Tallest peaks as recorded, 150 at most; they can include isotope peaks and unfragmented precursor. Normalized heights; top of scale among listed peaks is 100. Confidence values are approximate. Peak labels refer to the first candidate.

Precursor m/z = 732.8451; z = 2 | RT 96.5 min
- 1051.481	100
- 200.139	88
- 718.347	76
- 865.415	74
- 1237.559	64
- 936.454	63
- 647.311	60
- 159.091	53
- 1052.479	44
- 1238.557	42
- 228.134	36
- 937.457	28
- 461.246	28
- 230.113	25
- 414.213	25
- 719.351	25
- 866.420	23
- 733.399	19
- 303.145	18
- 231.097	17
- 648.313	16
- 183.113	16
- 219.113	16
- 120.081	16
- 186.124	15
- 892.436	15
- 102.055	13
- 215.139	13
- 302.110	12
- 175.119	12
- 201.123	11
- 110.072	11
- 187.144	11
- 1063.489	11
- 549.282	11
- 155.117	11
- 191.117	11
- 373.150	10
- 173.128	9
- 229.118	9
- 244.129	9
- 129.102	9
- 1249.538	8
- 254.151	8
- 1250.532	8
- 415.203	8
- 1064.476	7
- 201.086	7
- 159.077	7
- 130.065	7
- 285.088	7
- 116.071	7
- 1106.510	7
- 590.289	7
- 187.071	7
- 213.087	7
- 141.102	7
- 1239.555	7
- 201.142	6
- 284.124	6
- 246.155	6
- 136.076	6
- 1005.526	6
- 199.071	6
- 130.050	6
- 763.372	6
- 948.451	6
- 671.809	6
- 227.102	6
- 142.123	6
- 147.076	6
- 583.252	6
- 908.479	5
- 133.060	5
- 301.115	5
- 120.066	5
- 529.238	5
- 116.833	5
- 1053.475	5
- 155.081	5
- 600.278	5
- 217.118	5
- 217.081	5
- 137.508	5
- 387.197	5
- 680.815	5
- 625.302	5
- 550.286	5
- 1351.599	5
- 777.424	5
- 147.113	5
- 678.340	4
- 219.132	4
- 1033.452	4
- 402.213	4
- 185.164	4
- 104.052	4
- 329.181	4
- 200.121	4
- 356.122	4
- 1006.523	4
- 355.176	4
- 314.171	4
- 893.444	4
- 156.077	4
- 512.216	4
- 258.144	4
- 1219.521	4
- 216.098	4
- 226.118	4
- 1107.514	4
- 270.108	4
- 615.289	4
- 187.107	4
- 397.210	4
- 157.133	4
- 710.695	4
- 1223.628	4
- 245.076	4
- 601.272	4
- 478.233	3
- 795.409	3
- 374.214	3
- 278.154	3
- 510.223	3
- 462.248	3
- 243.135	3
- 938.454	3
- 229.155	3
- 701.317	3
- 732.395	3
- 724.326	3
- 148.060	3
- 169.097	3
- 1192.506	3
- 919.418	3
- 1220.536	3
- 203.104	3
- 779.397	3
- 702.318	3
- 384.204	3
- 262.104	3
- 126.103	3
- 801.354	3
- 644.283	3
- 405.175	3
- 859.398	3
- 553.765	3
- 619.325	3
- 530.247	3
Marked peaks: 175.119: y_1 +R | 246.155: y_2 +A | 374.214: y_3 +Q | 461.246: y_4 +S | 590.289: y_5 +E | 647.311: y_6 +G | 718.347: y_7 +A | 865.415: y_8 +F | 936.454: y_9 +A | 1051.481: y_10 +D | 1237.559: y_11 +W | 228.134: b_2 +NL | 414.213: b_3 +W | 529.238: b_4 +D | 600.278: b_5 +A | 701.317: y_7-NH3 | 919.418: y_9-NH3 | 512.216: b_4-NH3 | 583.252: b_5-NH3 | 801.354: b_7-NH3 | 200.139: a_2 | 724.326: precursor-NH3^2 | 159.077: internal DA-CO | 187.071: internal DA | 191.117: internal AF-CO | 199.071: internal ES-H2O | 216.098: internal SQ | 217.081: internal ES | 219.113: internal AF | 373.150: internal WDA | 405.175: internal DAFA | 102.055: imm(E) | 120.081: imm(F) | 159.091: imm(W) | 201.142: a_2 M+1 | 462.248: y_4 M+1 | 648.313: y_6 M+1 | 719.351: y_7 M+1 | 866.420: y_8 M+1 | 937.457: y_9 M+1 | 938.454: y_9 M+2 | 1052.479: y_10 M+1 | 1053.475: y_10 M+2 | 1238.557: y_11 M+1 | 1239.555: y_11 M+2
Peptide matches: {"NLWDAFAGESQAR": "99%"}
Precursor error: -2.5 ppm
Explained intensity: 61%
Backbone bonds with an ion: 11 of 12
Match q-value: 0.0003
Taxon: Blautia producta
Observed mass: 1463.676 Da
Residues the ladder does not order: N1-L2

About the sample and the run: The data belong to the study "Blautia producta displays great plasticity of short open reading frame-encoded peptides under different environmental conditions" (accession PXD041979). The biological material was derived from Blautia producta ATCC 27340 = DSM 2950. Protein cleavage by trypsin. Peptides were fragmented with HCD.